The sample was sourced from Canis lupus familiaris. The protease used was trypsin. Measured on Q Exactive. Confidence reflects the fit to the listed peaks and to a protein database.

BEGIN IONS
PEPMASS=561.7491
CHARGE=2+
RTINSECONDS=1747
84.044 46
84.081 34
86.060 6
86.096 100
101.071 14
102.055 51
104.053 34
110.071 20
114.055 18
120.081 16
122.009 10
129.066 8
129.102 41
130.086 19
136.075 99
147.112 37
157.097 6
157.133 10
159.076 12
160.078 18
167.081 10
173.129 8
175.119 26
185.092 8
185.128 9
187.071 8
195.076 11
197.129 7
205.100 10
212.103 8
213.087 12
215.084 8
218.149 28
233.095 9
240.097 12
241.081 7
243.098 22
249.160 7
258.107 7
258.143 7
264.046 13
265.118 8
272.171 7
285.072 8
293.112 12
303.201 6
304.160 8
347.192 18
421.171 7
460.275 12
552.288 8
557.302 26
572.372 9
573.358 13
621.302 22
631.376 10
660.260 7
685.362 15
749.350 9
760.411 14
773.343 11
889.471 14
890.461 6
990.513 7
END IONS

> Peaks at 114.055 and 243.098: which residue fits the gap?
The spacing comes out at 129.043. That corresponds to glutamate (E), residue mass 129.043.

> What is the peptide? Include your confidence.
[+42.0106]-AEMQGLM[+15.9949]ER [high, 99%]

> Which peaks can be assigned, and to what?
84.04 -> imm E-H2O | 86.06 -> a1 | 86.10 -> imm L/I | 101.07 -> imm Q | 102.06 -> imm E | 104.05 -> imm M | 114.06 -> b1 | 175.12 -> y1 | 243.10 -> b2 | 304.16 -> y2 | 557.30 -> y5-CH4SO | 621.30 -> y5 | 685.36 -> y6-CH4SO | 749.35 -> y6

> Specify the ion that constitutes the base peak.
The signal at m/z 86.096 is annotated imm L/I: the immonium ion of leucine or isoleucine.

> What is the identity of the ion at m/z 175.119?
Ion: y1. m/z: 175.119. Corresponds to the last residue (R), charge 1+.

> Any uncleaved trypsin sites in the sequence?
No, none.